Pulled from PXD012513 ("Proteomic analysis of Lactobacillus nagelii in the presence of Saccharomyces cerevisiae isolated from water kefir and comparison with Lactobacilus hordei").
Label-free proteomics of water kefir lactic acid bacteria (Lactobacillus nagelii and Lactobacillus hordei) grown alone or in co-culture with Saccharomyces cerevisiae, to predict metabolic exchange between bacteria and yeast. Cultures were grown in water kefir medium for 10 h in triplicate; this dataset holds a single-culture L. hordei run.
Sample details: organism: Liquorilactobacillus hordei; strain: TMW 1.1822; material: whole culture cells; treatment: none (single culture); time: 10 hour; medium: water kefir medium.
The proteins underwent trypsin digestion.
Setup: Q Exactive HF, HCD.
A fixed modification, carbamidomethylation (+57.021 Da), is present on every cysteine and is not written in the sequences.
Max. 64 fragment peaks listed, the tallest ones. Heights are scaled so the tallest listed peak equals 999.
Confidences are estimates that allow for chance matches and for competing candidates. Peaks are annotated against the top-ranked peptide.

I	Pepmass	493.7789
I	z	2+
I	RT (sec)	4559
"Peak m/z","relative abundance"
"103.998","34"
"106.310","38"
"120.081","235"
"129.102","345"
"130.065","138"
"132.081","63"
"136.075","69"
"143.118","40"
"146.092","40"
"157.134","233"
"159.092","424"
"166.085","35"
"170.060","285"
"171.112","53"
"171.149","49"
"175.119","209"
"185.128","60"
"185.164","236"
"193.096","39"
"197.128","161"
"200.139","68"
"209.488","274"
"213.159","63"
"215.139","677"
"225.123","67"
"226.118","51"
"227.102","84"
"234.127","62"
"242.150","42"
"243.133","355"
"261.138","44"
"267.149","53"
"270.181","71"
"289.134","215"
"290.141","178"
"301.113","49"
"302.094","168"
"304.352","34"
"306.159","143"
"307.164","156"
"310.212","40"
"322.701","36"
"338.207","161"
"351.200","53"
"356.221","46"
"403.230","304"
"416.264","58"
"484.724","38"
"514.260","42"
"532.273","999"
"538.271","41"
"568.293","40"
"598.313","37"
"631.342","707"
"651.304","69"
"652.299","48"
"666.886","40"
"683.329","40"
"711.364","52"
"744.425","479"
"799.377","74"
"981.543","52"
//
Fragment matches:
- 175.119: y1 +R
- 403.230: y3 +LD
- 532.273: y4 +E
- 631.342: y5 +V
- 744.425: y6 +L
- 243.133: b2 +EL
- 356.221: b3 +L
- 514.260: y4-H2O
- 225.123: b2-H2O
- 338.207: b3-H2O
- 215.139: a2
- 185.164: int. LV-CO
- 213.159: int. LV
Candidate: ELLVELDR, 99%
Modified residues: none
Mass error: -1.2 ppm
Share of listed intensity explained: 48%
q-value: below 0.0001
Protein: Septation ring formation regulator EzrA (ezrA, A0A3Q8C978)
Position in protein: 326-333
Protein's organism: Liquorilactobacillus hordei